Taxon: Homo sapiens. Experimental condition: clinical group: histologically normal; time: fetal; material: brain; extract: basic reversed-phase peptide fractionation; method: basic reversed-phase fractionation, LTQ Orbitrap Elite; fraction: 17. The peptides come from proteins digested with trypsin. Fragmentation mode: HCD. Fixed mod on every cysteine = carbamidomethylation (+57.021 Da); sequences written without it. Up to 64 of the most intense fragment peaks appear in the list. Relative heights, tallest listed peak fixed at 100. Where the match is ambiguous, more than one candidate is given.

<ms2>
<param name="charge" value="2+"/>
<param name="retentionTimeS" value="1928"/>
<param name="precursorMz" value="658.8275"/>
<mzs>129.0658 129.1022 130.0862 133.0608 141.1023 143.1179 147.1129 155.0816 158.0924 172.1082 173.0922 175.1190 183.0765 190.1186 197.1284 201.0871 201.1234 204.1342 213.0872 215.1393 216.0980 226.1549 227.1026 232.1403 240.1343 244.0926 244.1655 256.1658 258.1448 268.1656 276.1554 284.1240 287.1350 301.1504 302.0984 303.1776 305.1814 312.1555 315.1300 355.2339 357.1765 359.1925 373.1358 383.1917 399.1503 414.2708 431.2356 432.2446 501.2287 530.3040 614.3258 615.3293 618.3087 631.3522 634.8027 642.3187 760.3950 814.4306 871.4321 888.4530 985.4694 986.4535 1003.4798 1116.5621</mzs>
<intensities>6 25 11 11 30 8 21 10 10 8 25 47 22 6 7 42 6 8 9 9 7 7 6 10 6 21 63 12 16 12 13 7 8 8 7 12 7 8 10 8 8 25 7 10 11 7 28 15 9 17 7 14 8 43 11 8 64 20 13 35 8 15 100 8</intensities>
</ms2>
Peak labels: 1003.4798 y8 | 760.3950 y6 | 175.1190 y1 | 631.3522 y5 | 201.0871 b2 | 888.4530 y7 | 431.2356 y3 | 173.0922 a2 | 183.0765 b2-H2O | 244.0926 int. N[Deamidated]Q | 530.3040 y4 | 986.4535 y8-NH3 | 871.4321 y7-NH3 | 303.1776 y2 | 158.0924 y1-NH3 | 1116.5621 y9 | 357.1765 int. IN[Deamidated]Q | 985.4694 y8-H2O | 614.3258 y5-NH3 | 373.1358 int. N[Deamidated]QE | 216.0980 int. N[Deamidated]Q-CO | 201.1234 int. TV
Best candidate: EAIN[Deamidated]QETVQQR [0.99]
Molecular formula: C53H89N17O22 | Calculated monoisotopic mass: 1315.6368 Da | Error: +2.8 ppm | Explained intensity: 51% | Protein match: Microtubule-associated protein 2 (MAP2, P11137) | Organism: Homo sapiens | Measured neutral mass: 1315.640 Da | Stretches of unproven order: E1-A2